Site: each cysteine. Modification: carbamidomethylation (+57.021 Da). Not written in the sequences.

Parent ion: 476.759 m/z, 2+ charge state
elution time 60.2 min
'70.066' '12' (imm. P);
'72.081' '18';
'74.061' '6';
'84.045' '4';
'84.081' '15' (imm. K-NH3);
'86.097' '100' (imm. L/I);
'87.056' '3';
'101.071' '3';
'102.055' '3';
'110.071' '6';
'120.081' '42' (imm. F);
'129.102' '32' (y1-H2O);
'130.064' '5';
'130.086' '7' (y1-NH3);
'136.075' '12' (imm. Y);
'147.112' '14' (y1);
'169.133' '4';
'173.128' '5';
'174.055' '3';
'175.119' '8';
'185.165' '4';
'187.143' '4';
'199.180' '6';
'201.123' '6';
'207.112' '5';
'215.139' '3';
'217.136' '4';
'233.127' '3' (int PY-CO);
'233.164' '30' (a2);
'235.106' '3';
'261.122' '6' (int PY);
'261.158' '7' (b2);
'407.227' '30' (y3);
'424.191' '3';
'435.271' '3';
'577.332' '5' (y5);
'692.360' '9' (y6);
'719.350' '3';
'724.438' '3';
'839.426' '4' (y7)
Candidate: LFDGIPYK (near certain)
PTMs: none
Chemical formula: C47H69N9O12
Calculated mass: 951.5066 Da
Cleavages seen: 5 of 7
Taxon: Nasonia vitripennis

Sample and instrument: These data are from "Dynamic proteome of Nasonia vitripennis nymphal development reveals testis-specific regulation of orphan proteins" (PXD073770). Organism of origin: Nasonia vitripennis. The peptides result from digestion with trypsin. Analysis was carried out on Q Exactive HF.